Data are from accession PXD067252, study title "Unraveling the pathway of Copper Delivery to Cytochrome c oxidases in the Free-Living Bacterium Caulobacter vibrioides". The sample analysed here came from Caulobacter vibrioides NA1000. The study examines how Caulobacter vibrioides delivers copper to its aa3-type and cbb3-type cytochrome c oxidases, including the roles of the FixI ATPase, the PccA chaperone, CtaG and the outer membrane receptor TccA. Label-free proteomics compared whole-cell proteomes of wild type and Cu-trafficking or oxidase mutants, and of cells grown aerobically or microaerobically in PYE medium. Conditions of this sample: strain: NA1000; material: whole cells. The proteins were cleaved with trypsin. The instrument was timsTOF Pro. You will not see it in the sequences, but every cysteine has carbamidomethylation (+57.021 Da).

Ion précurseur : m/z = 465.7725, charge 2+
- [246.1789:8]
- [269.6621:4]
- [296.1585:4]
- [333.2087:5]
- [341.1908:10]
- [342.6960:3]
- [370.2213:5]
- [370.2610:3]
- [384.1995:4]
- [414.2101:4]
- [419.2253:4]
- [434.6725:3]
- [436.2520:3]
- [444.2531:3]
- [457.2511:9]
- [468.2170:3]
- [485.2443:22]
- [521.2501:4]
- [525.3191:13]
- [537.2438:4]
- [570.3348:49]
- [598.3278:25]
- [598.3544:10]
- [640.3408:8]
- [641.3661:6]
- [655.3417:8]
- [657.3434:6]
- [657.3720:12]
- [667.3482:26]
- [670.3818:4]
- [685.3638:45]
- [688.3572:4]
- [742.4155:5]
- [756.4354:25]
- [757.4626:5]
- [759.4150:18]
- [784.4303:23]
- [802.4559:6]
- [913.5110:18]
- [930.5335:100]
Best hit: REAGAISVK
Probability: 0.99
Lower-ranked matches: -
Molecular formula: C39H71N13O13 | Precursor error: +1.1 ppm | Matched intensity: 67% | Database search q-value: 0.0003 | Source protein: Ferrous iron transport protein A (CCNA_00748, A0A0H3C4I3) | Protein positions: 94-102 | Species: Caulobacter vibrioides | Residues the ladder does not order: R1-G4
Fragment assignments: 246.1789 (y2) | 333.2087 (y3) | 384.1995 (b8-NH3++) | 414.2101 (b4) | 457.2511 (precursor-NH3++) | 468.2170 (b5-NH3) | 485.2443 (b5) | 570.3348 (a6) | 598.3278 (b6) | 667.3482 (b7-H2O) | 685.3638 (b7) | 756.4354 (y8-H2O) | 784.4303 (b8) | 930.5335 (precursor)